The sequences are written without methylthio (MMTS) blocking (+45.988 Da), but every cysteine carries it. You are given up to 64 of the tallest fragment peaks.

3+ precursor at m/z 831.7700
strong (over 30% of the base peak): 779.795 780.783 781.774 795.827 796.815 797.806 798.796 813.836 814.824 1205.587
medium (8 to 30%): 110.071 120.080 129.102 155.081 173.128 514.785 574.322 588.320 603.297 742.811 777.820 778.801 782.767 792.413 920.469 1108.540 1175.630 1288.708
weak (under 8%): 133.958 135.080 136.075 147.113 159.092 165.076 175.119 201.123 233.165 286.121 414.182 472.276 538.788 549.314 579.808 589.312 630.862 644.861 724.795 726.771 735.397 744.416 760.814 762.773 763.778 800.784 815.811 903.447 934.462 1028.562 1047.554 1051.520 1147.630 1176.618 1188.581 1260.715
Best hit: KLIHHDQVGFIPGMQGWFNIR
Confidence: almost certain, 99%
Next best: none in contention
Modifications: none; Chemical formula: C116H173N33O27S; Calculated mass: 2492.2899 Da; Explained intensity: 29%; Backbone bonds with an ion: 11 of 20; From protein: LINE-1 retrotransposable element ORF2 protein (O00370); Protein positions: 557-577; Species: Homo sapiens; Observed mass: 2492.288 Da
Peak assignments:
* 175.119 = y(1)
* 549.314 = y(4)
* 735.397 = y(5)
* 792.413 = y(6)
* 920.469 = y(7)
* 1051.520 = y(8)
* 1108.540 = y(9)
* 1205.587 = y(10)
* 603.297 = y(10)^2
* 744.416 = b(6)
* 1028.562 = b(9)
* 514.785 = b(9)^2
* 1175.630 = b(10)
* 588.320 = b(10)^2
* 1288.708 = b(11)
* 644.861 = b(11)^2
* 903.447 = y(7)-NH3
* 579.808 = b(10)-NH3^2
* 1147.630 = a(10)
* 1260.715 = a(11)
* 286.121 = PGM internal
* 414.182 = PGMQ internal
* 110.071 = imm H
* 120.080 = imm F
* 159.092 = imm W

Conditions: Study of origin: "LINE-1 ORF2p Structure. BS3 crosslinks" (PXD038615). The sample material stems from Homo sapiens. Sample conditions: material: purified full-length ORF2p protein; treatment: BS3 cross-linker. The digestion used trypsin. Acquisition details: instrument Orbitrap Exploris 480, fragmentation HCD.